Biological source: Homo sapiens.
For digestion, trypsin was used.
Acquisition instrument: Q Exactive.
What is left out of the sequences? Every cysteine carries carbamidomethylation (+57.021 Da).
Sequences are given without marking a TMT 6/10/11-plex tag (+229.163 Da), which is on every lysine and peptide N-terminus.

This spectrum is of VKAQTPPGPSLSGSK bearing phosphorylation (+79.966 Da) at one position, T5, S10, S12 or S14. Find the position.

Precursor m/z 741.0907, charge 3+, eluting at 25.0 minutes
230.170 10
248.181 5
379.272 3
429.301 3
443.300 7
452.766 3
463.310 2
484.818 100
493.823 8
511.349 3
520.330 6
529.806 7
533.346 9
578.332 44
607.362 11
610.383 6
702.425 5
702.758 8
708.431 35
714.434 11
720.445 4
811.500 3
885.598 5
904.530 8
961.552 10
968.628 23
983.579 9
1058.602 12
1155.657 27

site: T5 | peptide: VKAQT[Phospho]PPGPSLSGSK. Putting the modification on T5 matches y10++ at 578.332, y9 at 1058.602 and y10 at 1155.657; putting it on S10 does not. y10++ at 578.332, y9 at 1058.602 and y10 at 1155.657 can be explained by T5 but not by S12. Take y10++ at 578.332, y9 at 1058.602 and y10 at 1155.657: this evidence fits T5 and not S14.

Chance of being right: 99%
Matched peaks: 484.82 (b5-H3PO4++); 578.33 (y10++); 708.43 (parent-H3PO4+++); 1155.66 (y10); 968.63 (b5-H3PO4); 1058.60 (y9); 607.36 (y4); 230.17 (intact tag); 961.55 (y8); 533.35 (b6-H3PO4++); 904.53 (y7); 443.30 (b4++); 529.81 (y9++); 610.38 (b8-H3PO4++); 520.33 (y3); 885.60 (b4); 720.45 (y5); 379.27 (b3++); 429.30 (internal KA); 452.77 (y7++); 463.31 (y2)